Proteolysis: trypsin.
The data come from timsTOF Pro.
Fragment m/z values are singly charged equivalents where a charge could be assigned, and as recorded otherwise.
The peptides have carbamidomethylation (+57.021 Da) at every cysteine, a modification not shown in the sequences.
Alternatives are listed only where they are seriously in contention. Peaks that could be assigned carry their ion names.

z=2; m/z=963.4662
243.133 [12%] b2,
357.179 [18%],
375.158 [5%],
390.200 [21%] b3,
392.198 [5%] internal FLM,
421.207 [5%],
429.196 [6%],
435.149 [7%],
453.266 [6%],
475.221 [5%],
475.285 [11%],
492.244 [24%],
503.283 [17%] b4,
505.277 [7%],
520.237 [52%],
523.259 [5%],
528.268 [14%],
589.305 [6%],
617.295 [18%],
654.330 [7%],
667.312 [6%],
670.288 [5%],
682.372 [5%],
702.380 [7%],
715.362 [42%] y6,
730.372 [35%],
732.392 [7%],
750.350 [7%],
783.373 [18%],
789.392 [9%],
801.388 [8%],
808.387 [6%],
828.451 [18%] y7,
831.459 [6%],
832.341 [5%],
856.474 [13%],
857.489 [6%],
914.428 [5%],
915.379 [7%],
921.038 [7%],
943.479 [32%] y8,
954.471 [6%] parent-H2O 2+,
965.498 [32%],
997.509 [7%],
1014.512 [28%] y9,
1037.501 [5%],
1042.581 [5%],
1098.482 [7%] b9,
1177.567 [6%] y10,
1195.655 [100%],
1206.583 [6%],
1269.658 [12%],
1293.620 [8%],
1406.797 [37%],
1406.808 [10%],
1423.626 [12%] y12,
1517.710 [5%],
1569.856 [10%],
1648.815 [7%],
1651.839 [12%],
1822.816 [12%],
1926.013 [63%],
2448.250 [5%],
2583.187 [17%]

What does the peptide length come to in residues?
The peptide has 16 residues.

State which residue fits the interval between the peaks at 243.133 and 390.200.
The step is 147.067; phenylalanine (F) has residue mass 147.068 and matches it.

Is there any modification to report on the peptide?
No, none to report.

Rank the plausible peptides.
LEFLMDYADLPNEDIK
Conf.: 99%